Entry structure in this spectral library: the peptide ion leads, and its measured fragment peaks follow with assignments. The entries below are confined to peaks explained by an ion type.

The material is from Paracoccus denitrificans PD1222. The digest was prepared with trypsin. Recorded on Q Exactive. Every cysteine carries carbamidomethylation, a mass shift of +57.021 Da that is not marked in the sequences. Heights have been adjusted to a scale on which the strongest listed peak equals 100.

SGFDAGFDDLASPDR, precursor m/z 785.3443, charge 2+
117.066: 1 = a2
120.081: 100 = Imm-F
145.061: 8 = b2
159.077: 2 = int(AS)
175.119: 26 = y1
177.103: 5 = int(GF-CO)
187.071: 4 = int(DA)
205.097: 6 = int(GF)
244.093: 2 = int(DAG)
263.103: 21 = int(FD)
273.121: 4 = y2-NH3
292.129: 12 = b3
320.125: 11 = int(GFD)
334.141: 2 = int(FDA)
370.174: 8 = y3-NH3
387.199: 30 = y3
389.146: 11 = b4-H2O
391.161: 5 = int(GFDA)
407.157: 21 = b4
450.199: 5 = a5
457.204: 2 = y4-NH3
460.182: 7 = b5-H2O
474.232: 29 = y4
478.195: 8 = b5
517.205: 6 = b6-H2O
535.215: 2 = b6
545.269: 19 = y5
658.352: 19 = y6
664.271: 2 = b7-H2O
682.285: 2 = b7
773.379: 17 = y7
888.406: 31 = y8
1035.472: 21 = y9
1092.496: 61 = y10
1163.536: 29 = y11
1278.556: 19 = y12
Match confidence: 99%

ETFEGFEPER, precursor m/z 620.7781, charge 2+
102.056: 19 = a1
120.081: 100 = Imm-F
158.093: 2 = y1-NH3
159.077: 3 = int(EG-CO)
169.061: 2 = int(EG-H2O)
175.119: 21 = y1
187.072: 6 = int(EG)
203.103: 13 = a2
213.087: 20 = b2-H2O
221.128: 5 = int(TF-CO)
231.097: 10 = b2
249.124: 14 = int(TF)
277.119: 22 = int(FE)
316.129: 1 = int(FEG-H2O)
334.140: 12 = int(FEG)
360.157: 11 = b3-H2O
378.168: 3 = b3
384.188: 9 = y3-NH3
401.215: 39 = y3
489.197: 3 = b4-H2O
512.250: 3 = y4-H2O
530.258: 16 = y4
546.220: 3 = b5-H2O
677.327: 12 = y5
734.348: 69 = y6
845.378: 7 = y7-H2O
863.390: 29 = y7
1010.458: 17 = y8
Match confidence: 99%

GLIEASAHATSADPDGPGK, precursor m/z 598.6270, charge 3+
127.087: 7 = int(GP-CO)
129.103: 49 = y1-H2O
130.086: 6 = y1-NH3
143.118: 100 = a2
147.113: 9 = y1
155.081: 7 = int(GP)
171.113: 32 = b2
209.104: 8 = int(AH)
212.104: 6 = int(GPG)
215.140: 12 = int(IE-CO)
243.135: 20 = int(IE)
296.135: 9 = int(SAH)
301.187: 25 = y3
358.210: 57 = y4
367.174: 8 = int(ASAH)
552.277: 25 = y6-H2O
570.290: 100 = y6
691.318: 11 = y15^2
746.841: 8 = y16-H2O^2
755.844: 9 = y16^2
756.342: 9 = y8
812.369: 13 = y17^2
843.384: 12 = y9
944.432: 27 = y10
1015.468: 10 = y11
1152.536: 8 = y12
Match confidence: 99%

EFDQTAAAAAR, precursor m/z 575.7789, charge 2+
84.045: 19 = Imm-E-H2O
88.040: 17 = Imm-D
101.072: 21 = Imm-Q
102.056: 12 = a1
112.087: 4 = Imm-R-NH3
120.081: 36 = Imm-F
143.081: 11 = int(AA)
158.092: 5 = y1-NH3
175.119: 43 = y1
214.119: 4 = int(AAA)
244.092: 33 = int(DQ)
246.156: 25 = y2
249.124: 98 = a2
259.108: 51 = b2-H2O
263.102: 5 = int(FD)
277.119: 15 = b2
300.167: 5 = y3-NH3
317.193: 38 = y3
327.131: 4 = int(DQT-H2O)
345.141: 5 = int(DQT)
371.204: 14 = y4-NH3
374.135: 38 = b3-H2O
388.230: 51 = y4
391.161: 13 = int(FDQ)
459.268: 74 = y5
530.305: 99 = y6
603.243: 11 = b5-H2O
613.345: 4 = y7-H2O
631.353: 100 = y7
742.382: 20 = y8-NH3
759.410: 33 = y8
857.418: 5 = y9-NH3
874.437: 67 = y9
Match confidence: 99%